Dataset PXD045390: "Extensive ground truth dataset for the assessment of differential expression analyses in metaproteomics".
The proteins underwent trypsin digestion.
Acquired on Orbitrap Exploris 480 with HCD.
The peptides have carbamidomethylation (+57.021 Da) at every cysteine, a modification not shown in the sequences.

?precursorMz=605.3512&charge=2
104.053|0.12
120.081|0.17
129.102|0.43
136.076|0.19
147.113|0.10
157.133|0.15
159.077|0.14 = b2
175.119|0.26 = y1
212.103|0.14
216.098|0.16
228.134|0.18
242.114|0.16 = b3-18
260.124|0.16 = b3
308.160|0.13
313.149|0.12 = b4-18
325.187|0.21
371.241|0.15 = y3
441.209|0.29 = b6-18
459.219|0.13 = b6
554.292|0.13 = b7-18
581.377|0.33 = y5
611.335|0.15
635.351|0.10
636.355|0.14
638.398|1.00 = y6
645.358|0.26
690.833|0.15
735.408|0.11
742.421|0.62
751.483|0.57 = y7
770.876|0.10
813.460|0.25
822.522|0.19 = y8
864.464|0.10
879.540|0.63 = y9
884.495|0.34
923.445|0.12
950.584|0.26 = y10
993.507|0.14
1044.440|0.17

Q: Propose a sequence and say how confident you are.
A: TGTAGAIGPLPVR (confidence 99%)

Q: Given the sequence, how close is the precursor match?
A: The error is +0.1 ppm relative to the theoretical m/z of 605.3511.

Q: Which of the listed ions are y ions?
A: y1, y3, y5, y6, y7, y8, y9 and y10.

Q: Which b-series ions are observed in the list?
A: b2, b3 and b6.